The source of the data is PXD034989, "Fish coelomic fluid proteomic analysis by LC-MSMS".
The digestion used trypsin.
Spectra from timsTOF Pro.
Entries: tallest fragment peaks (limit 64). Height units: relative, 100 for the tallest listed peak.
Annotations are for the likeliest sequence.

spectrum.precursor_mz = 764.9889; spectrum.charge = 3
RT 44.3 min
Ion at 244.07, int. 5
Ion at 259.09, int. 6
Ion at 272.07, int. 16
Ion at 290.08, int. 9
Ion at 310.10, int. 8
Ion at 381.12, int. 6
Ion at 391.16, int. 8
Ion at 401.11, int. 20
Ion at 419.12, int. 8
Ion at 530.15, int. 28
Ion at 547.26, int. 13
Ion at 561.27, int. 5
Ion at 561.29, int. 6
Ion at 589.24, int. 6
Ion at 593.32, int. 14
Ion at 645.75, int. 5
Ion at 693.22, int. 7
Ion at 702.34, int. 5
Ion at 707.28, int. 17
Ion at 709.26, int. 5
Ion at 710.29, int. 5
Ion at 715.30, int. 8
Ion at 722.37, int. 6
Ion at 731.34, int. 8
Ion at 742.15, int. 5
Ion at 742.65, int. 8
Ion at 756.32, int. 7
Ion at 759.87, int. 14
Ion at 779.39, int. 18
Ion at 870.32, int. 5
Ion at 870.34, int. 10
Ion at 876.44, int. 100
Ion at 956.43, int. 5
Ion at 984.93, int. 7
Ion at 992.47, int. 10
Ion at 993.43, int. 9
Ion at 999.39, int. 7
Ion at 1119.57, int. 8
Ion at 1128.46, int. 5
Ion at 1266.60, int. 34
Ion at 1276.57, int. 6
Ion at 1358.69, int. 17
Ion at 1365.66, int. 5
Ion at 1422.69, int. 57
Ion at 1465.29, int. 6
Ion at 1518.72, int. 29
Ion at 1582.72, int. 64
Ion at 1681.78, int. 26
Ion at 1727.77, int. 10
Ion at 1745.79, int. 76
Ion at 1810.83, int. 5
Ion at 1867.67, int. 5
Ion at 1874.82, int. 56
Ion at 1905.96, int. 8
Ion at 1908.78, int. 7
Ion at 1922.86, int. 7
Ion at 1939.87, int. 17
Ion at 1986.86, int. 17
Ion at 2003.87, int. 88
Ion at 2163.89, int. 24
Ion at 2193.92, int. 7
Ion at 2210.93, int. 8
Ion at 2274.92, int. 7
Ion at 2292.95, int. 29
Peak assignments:
y5	593.32
y6	722.37
y7	779.39
y8	876.44
y10	1119.57
y11	1266.60
y12	1365.66
y13	1422.69
y14	1582.72
y15	1745.79
y16	1874.82
y17	2003.87
y18	2163.89
b2	290.08
b3	419.12
b11++	709.26
y13-CH4SO	1358.69
y14-CH4SO	1518.72
y15-CH4SO	1681.78
y15-H2O	1727.77
y16-CH4SO	1810.83
y17-CH4SO	1939.87
y17-NH3	1986.86
y17-H2O++	993.43
b2-H2O	272.07
b3-H2O	401.11
b4-H2O	530.15
b5-H2O	693.22
b15-H2O++	870.32
p	2292.95
internal EE	259.09
internal YC(cam)G	381.12
internal M(ox)KD	391.16
Proposed peptide: EC(cam)EEYC(cam)GVM(ox)KDPGEGEFLK [near certain]
Modifications: carbamidomethylation on C2, carbamidomethylation on C6 and oxidation on M9; Chemical formula: C96H145N23O36S3; Monoisotopic mass: 2291.9385 Da; Matched intensity: 78%; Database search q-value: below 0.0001